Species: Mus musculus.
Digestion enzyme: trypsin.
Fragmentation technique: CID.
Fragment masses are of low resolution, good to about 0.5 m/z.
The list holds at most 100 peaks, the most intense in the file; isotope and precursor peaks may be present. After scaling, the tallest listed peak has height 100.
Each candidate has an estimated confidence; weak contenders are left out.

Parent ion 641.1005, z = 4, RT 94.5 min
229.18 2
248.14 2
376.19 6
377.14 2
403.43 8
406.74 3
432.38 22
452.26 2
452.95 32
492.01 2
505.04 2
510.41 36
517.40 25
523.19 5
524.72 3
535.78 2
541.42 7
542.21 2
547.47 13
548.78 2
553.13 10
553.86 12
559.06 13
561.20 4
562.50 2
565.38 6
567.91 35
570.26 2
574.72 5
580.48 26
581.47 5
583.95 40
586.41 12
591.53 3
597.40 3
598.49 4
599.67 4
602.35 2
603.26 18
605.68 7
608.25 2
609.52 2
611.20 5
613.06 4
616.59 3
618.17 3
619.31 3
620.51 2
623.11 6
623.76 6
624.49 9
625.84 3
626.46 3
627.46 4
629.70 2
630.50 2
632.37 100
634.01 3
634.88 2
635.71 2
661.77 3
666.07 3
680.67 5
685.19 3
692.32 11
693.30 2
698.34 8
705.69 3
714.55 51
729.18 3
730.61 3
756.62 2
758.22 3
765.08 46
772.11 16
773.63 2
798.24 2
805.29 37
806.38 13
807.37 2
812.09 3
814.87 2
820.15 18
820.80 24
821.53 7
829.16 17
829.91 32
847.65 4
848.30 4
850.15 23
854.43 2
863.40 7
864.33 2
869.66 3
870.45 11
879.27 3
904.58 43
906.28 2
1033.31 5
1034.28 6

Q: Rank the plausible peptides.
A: [TMT6plex]-EIYGLVETFNFRPNEFK[TMT6plex] (confident, 99%)

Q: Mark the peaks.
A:
| m/z | ion |
|---|---|
| 714.55 | y9²⁺ |
| 765.08 | y10²⁺ |
| 904.58 | b6 |
| 583.95 | y7²⁺ |
| 805.29 | b5 |
| 510.41 | y10³⁺ or y6²⁺ |
| 567.91 | b8²⁺ |
| 829.91 | y11²⁺ |
| 452.95 | b6²⁺ |
| 517.40 | b7²⁺ |
| 850.15 | b12²⁺ |
| 432.38 | y5²⁺ |
| 772.11 | b11²⁺ |
| 559.06 | b8-H2O²⁺ |
| 806.38 | b5 isotope |
| 586.41 | y12³⁺ |
| 870.45 | y12-NH3²⁺ or y12-H2O²⁺ |
| 692.32 | b4 |
| 863.40 | y5 |
| 376.19 | y1 |
| 693.30 | b4 isotope |
| 864.33 | y5 isotope |
| 377.14 | y1 isotope |

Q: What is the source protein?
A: ATP synthase mitochondrial F1 complex assembly factor 1 (Atpaf1, Q811I0), residues 282 to 298.

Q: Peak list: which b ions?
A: b4, b5, b6, b7, b8, b11 and b12.

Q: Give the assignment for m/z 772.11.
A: What appears at m/z 772.11 is b11²⁺, namely the first 11 residues (EIYGLVETFNF), charge 2+.

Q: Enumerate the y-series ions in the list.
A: y1, y5, y7, y9, y10, y11 and y12.